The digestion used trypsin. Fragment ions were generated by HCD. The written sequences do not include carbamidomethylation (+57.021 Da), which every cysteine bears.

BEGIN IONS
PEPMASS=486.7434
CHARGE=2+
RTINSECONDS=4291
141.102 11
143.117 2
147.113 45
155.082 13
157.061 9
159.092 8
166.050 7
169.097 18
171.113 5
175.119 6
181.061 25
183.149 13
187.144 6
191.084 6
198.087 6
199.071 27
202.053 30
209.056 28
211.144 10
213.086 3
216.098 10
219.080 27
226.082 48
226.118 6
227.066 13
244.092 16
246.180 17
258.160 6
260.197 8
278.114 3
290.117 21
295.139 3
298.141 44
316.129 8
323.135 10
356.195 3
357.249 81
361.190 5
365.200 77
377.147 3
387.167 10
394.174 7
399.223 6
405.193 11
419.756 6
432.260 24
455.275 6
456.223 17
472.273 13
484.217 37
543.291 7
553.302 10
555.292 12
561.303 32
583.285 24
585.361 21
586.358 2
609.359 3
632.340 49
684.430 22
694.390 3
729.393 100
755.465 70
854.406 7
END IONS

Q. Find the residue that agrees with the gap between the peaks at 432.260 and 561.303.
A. Measured gap 129.043 versus residue mass 129.043: a match to glutamate (E).

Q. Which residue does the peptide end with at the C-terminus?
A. K = lysine.

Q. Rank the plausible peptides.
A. ENPAEWVK
Conf.: 0.99

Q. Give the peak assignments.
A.
m/z 729.393: y6
m/z 365.200: y6(2+)
m/z 632.340: y5
m/z 226.082: b2-H2O
m/z 147.113: y1
m/z 298.141: int PAE
m/z 484.217: int PAEW
m/z 561.303: y4
m/z 432.260: y3
m/z 583.285: int PAEWV
m/z 246.180: y2
m/z 244.092: b2
m/z 227.066: b2-NH3
m/z 216.098: a2
m/z 323.135: b3-H2O
m/z 387.167: int AEW
m/z 159.092: immonium W
m/z 394.174: b4-H2O
m/z 543.291: y4-H2O
m/z 356.195: y6-H2O(2+)

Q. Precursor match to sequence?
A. Since the calculated m/z is 486.7429, the error works out to +1.0 ppm.